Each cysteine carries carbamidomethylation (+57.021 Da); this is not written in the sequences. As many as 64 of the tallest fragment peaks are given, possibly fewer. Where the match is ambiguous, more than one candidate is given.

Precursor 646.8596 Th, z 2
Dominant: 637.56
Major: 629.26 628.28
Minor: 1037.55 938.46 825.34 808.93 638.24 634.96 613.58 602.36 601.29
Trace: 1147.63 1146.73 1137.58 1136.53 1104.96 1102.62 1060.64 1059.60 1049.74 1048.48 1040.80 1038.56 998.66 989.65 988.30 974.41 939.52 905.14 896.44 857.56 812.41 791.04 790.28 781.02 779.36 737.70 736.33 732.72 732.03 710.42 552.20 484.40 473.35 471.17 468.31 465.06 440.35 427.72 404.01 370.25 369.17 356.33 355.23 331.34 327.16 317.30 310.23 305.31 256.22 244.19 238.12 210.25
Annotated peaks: 238.12 = b2-18 | 256.22 = b2 | 327.16 = a3 | 355.23 = b3 | 440.35 = a4 | 468.31 = b4 | 637.56 = precursor-18(2+) | 710.42 = y6 | 825.34 = y7 | 857.56 = b7-18 | 938.46 = y8 | 939.52 = y8 iso1 | 1037.55 = y9 | 1038.56 = y9 iso1 | 1136.53 = y10 | 1137.58 = y10 iso1
Matches:
1. K[Formyl]VVLDEYLASK (0.45)
2. [Formyl]-KVVLDEYLASK (0.40)
Positional isomers that this scan does not fully resolve.

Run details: Source species: Arabidopsis thaliana. Peptides were generated by digestion with trypsin. The peptides were measured on LTQ Orbitrap Velos. Low-resolution MS/MS; allow 0.5 m/z on fragment masses.